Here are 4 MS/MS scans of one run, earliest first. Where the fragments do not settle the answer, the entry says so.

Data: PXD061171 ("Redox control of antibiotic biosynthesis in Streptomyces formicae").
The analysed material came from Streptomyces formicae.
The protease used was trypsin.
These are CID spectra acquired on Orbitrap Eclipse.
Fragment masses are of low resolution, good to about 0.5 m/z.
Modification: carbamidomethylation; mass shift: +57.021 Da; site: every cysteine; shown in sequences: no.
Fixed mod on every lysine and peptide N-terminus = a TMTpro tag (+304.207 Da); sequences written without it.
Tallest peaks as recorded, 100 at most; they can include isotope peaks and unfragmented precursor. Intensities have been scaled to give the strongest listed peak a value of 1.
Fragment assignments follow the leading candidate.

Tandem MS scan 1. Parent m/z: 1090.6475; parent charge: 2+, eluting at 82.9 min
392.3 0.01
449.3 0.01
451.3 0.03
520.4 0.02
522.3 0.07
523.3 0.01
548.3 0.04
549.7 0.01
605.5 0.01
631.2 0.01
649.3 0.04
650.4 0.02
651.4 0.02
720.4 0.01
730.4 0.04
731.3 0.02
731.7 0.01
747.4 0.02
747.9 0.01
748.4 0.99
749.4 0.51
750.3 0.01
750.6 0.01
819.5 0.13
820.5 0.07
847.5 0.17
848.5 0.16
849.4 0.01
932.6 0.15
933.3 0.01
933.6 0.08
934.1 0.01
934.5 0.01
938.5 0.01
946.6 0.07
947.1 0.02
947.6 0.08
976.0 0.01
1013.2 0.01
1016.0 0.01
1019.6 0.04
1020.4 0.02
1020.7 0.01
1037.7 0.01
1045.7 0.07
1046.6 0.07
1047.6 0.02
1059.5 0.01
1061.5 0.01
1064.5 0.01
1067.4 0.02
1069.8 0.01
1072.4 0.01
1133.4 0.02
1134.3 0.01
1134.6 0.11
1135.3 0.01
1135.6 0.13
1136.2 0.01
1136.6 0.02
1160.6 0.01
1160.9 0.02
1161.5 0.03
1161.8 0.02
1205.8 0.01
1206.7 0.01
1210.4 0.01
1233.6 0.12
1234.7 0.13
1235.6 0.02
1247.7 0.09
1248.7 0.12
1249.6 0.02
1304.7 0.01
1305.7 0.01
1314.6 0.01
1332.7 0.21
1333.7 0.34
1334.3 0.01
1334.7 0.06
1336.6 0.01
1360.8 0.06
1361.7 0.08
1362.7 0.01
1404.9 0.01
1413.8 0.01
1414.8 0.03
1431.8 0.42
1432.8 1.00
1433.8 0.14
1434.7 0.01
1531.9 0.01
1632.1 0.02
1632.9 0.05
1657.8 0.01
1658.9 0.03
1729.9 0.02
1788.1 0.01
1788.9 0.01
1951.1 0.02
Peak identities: y1 = 451.3 | y2 = 522.3 | y5 = 847.5 | y6 = 946.6 | y7 = 1045.7 | y9 = 1247.7 | y10 = 1360.8 | y11 = 1431.8 | b3 = 548.3 | b4 = 649.3 | b6 = 819.5 | b7 = 932.6 | b8 = 1019.6 | b9 = 1134.6 | b10 = 1233.6 | b11 = 1332.7 | y4 or b5 = 748.4 | y2 13C = 523.3 | b4 13C = 650.4 | b6 13C = 820.5
Interpretation: SGVTVAISDVVVPEAK picked at isotope +1
How sure: 0.99
Not ruled out: nothing close
Backbone bonds with an ion: 11 of 15; Protein: DNA-directed RNA polymerase subunit beta' (rpoC, A0ABY3WDV2); Measured neutral mass: 2179.280 Da (M+1 peak)

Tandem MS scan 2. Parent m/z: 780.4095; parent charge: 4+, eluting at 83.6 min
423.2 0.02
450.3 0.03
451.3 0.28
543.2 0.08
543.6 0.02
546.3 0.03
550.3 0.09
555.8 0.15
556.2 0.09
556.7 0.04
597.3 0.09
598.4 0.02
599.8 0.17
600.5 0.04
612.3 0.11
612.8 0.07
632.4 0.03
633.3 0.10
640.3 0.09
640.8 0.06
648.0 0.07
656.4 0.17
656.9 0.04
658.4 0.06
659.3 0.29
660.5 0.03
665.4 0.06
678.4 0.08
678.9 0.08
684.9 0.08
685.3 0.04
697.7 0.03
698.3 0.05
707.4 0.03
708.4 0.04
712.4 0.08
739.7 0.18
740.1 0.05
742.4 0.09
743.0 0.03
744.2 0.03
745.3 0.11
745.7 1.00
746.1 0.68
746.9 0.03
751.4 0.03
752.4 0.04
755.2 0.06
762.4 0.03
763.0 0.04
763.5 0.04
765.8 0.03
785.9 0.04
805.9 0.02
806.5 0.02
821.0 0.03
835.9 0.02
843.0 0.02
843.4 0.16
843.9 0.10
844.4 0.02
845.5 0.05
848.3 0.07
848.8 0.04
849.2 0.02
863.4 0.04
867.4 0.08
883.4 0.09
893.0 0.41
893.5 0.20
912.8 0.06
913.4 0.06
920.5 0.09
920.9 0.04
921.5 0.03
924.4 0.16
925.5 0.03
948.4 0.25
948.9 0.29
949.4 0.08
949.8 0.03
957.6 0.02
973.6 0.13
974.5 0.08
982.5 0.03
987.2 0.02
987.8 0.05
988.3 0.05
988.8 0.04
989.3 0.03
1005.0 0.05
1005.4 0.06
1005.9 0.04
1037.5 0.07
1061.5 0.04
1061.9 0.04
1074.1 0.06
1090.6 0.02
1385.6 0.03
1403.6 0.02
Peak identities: y8²⁺ = 640.3 | y13²⁺ = 948.9 | b2 = 546.3 | b3 = 659.3 | b4 = 845.5 | b5 = 973.6 | b6²⁺ = 555.8 | b7²⁺ = 612.3 | b12²⁺ = 920.5 | b3 13C = 660.5 | b5 13C = 974.5
Interpretation: QLLWQHIAEWN[Deamidated]DTPETDKER
How sure: 0.90
Not ruled out: nothing close
Mass error: +2.3 ppm; Backbone bonds with an ion: 7 of 19; Protein: DUF676 domain-containing protein (KY5_3666, A0A291QB45); Measured neutral mass: 3117.609 Da

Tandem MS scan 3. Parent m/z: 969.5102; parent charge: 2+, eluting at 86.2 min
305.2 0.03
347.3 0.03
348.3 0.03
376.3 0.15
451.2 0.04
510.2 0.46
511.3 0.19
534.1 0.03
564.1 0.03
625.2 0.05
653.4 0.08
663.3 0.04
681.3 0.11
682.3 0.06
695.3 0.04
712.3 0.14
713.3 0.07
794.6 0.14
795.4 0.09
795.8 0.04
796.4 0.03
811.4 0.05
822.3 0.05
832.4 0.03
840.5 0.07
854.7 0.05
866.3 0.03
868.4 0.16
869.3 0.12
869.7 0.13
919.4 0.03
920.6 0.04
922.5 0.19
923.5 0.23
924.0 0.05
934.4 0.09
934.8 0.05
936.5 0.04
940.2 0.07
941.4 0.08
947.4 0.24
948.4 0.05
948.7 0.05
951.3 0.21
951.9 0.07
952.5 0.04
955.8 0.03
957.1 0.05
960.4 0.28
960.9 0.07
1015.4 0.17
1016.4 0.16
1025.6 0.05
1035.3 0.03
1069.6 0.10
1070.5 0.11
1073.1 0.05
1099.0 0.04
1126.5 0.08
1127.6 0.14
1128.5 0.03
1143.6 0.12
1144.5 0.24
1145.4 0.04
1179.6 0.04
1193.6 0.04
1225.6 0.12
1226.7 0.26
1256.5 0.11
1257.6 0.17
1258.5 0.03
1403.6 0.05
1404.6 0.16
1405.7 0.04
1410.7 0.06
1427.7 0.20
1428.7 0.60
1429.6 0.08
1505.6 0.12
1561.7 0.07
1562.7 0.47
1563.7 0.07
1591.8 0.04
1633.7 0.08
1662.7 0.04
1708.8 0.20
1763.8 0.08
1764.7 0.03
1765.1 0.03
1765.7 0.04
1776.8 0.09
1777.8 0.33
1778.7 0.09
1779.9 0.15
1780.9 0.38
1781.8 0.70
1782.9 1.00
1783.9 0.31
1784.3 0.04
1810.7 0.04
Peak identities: y3 = 347.3 | y4 = 510.2 | y5 = 625.2 | y6 = 712.3 | y7 = 811.4 | y8 = 868.4 | y9 = 1015.4 | y10 = 1144.5 | y11 = 1257.6 | y12 = 1404.6 | y13 = 1505.6 | y14 = 1562.7 | b1 = 376.3 | b4 = 681.3 | b5 = 794.6 | b6 = 923.5 | b7 = 1070.5 | b8 = 1127.6 | b9 = 1226.7 | b11 = 1428.7 | b12 = 1591.8 | b13 = 1662.7 | b14 = 1763.8 | y6-NH3 = 695.3 | y10-H2O = 1126.5 | b4-H2O = 663.3 | b11-H2O = 1410.7 | a1 = 348.3 | a4 = 653.4 | precursor-H2O²⁺ = 960.4 | y4 13C = 511.3 | b4 13C = 682.3 | y6 13C = 713.3 | b5 13C = 795.4 | b8 13C = 1128.5 | y10 13C = 1145.4 | y11 13C = 1258.5 | y12 13C = 1405.7 | b11 13C = 1429.6 | y14 13C = 1563.7 | b14 13C = 1764.7
Interpretation: AGTFLQ[Deamidated]FGVSDYATR
How sure: 0.90
Not ruled out: nothing close
Mass error: +10.5 ppm; Backbone bonds with an ion: 14 of 14; Protein: 2-deoxy-scyllo-inosamine dehydrogenase (KY5_1812, A0A291Q4W5); Measured neutral mass: 1937.006 Da

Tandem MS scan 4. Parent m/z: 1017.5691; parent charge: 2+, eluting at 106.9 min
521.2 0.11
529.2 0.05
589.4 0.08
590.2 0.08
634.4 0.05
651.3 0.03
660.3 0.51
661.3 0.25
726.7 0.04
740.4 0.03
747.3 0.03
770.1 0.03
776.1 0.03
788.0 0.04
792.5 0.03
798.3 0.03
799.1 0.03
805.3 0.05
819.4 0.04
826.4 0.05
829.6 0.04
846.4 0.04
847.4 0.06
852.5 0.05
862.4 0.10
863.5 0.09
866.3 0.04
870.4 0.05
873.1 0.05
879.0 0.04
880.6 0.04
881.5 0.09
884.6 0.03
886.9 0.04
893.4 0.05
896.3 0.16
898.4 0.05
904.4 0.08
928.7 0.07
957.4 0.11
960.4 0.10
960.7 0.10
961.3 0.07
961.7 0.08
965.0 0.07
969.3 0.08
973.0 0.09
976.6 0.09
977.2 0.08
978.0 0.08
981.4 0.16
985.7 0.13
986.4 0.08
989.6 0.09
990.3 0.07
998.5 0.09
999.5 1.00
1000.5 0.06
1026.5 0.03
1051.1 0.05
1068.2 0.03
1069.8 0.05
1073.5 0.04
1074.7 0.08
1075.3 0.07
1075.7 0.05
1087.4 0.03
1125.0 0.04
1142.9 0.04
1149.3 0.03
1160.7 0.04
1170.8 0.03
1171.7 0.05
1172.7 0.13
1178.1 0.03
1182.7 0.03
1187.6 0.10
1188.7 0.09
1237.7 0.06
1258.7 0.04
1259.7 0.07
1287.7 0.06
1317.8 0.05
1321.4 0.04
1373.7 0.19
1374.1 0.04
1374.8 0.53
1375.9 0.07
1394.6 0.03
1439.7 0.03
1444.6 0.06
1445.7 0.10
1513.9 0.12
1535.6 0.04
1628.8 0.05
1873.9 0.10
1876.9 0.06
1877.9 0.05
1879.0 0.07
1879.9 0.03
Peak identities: y5 = 589.4 | y6 = 660.3 | y8 = 846.4 | y11 = 1171.7 | b2 = 521.2 | b3 = 634.4 | b5 = 862.4 | b7 = 1074.7 | b8 = 1187.6 | b9 = 1258.7 | b10 = 1373.7 | a12 = 1513.9 | y6 13C = 661.3
Interpretation: TDLLDVLLADAPPYGR picked at isotope +1
How sure: 0.80
Not ruled out: nothing close
Measured neutral mass: 2033.124 Da (M+1 peak)